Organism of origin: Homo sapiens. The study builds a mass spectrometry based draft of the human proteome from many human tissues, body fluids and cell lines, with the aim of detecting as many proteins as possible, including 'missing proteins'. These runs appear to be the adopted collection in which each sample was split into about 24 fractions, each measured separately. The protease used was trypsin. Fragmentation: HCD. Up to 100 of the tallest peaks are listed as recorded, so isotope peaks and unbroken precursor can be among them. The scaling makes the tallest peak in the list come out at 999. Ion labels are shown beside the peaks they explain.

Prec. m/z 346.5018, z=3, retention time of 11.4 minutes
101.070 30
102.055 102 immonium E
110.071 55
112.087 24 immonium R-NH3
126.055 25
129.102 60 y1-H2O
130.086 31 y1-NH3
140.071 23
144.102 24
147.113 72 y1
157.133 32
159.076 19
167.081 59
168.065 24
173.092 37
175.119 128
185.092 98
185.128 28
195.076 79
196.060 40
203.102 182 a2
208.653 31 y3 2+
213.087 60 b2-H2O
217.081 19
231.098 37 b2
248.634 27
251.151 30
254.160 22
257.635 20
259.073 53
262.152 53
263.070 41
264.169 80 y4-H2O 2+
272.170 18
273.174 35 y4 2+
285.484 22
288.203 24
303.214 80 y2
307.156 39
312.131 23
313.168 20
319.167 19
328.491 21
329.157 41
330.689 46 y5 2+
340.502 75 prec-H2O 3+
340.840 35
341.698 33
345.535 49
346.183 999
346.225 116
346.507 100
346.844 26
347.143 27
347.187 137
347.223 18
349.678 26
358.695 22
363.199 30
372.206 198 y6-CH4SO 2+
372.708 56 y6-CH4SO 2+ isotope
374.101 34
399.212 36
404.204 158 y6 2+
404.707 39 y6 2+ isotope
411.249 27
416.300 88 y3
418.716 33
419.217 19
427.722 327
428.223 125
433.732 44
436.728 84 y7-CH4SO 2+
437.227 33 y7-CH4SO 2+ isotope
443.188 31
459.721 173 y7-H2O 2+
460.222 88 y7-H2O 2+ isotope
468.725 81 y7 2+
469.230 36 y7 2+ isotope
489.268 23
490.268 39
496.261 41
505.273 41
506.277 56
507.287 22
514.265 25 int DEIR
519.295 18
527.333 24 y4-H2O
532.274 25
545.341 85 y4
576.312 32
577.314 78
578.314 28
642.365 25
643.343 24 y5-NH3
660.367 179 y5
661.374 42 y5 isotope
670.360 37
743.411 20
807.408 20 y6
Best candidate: TEM[Oxidation]DEIRK, probability 99%
Modifications: oxidation on M3
Monoisotopic mass: 1036.4859 Da
Intensity explained: 37%
Cleavages seen: 7 of 7
From protein: ATP-binding cassette sub-family A member 2 (ABCA2, Q9BZC7)
Protein positions: 1057-1064